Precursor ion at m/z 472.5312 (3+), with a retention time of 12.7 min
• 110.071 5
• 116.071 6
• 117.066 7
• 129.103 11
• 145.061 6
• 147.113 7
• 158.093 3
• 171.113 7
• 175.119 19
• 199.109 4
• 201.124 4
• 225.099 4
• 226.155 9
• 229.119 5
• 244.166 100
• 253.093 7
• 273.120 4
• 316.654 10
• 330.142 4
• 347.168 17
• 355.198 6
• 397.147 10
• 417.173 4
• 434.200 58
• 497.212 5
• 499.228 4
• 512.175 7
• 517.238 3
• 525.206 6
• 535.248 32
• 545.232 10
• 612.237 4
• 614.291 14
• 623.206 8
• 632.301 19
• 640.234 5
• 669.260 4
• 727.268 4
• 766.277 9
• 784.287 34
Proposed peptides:
  GSQDHSGDPTSGDR (confidence 99%)
PTMs: none | Molecular formula: C53H82N20O26 | Mass error: +0.6 ppm | Explained intensity: 62% | Species: Homo sapiens | Order not shown by the fragments: G1-S2, D4-H5, G12-D13
Matched peaks:
110.071  imm(H)
117.066  a2
145.061  b2
158.093  y1-NH3
171.113  internal PT-CO
175.119  y1
199.109  internal PT
225.099  internal HS
253.093  internal DH
273.120  b3
316.654  y6^2
330.142  y3-NH3
347.168  y3
397.147  internal DHSG
417.173  y4-NH3
434.200  y4
497.212  a5
517.238  y5-H2O
525.206  b5
535.248  y5
612.237  b6
614.291  y6-H2O
632.301  y6
669.260  b7
766.277  b8-H2O
784.287  b8

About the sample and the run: Taxonomy: Homo sapiens. Sample details: clinical group: histologically normal; time: adult; material: natural killer cells; extract: SDS-PAGE gel protein fractionation; method: gel fractionation, LTQ Orbitrap Elite; fraction: 16. Proteolysis was carried out with trypsin. How were the ions fragmented? By HCD.